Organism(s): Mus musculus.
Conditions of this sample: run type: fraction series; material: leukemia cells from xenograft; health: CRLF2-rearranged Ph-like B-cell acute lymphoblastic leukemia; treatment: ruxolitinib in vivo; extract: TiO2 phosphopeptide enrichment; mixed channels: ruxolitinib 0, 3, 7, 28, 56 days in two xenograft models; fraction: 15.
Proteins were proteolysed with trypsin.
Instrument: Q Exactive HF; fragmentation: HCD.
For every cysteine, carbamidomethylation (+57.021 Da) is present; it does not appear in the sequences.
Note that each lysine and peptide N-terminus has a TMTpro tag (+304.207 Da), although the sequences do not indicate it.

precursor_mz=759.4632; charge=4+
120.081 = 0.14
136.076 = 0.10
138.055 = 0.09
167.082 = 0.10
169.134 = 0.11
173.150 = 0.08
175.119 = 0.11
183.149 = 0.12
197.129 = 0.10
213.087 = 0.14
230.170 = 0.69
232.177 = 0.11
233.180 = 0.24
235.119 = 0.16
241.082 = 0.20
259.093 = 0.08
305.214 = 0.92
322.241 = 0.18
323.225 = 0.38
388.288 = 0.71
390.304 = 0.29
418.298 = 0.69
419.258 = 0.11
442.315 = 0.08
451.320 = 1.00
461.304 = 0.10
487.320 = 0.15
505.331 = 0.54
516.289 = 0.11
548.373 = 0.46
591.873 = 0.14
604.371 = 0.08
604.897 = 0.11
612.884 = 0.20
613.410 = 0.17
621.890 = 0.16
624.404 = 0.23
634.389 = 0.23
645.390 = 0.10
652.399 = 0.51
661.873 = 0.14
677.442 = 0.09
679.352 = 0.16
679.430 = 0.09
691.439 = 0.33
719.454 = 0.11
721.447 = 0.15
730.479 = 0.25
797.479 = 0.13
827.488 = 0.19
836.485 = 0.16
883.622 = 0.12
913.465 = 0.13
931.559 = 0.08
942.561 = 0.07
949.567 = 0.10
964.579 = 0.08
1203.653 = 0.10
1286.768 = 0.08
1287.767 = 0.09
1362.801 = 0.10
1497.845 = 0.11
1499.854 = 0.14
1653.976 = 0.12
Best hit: LSFPSIKPDTDQTLKK
Assignment confidence: 0.99
Lower-ranked matches: -
Formula: C114[13C]28H236N24[15N]8O38 | Monoisotopic mass: 3033.8220 Da | Cleavages seen: 10 of 15 | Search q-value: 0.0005 | Organism: Mus musculus | Measured neutral mass: 3033.824 Da | Stretches of unproven order: P4-S5, P8-D9, T10-D11, Q12-L14
Peak identities:
- imm(F), 120.081
- int PD, 213.087
- tag ion, 305.214
- a1+, 390.304
- b1+, 418.298
- y2++, 442.315
- y1+, 451.320
- b2-H2O+, 487.320
- b2+, 505.331
- y5-NH3++, 604.897
- y5++, 613.410
- a3+, 624.404
- b3-H2O+, 634.389
- int KPD, 645.390
- b3+, 652.399
- b7++, 691.439
- y7++, 721.447
- int PSIK, 730.479
- b9++, 797.479
- y9++, 827.488
- b5+, 836.485
- y2+, 883.622
- b6-H2O+, 931.559
- int PSIKPD, 942.561
- b6+, 949.567
- y9+, 1653.976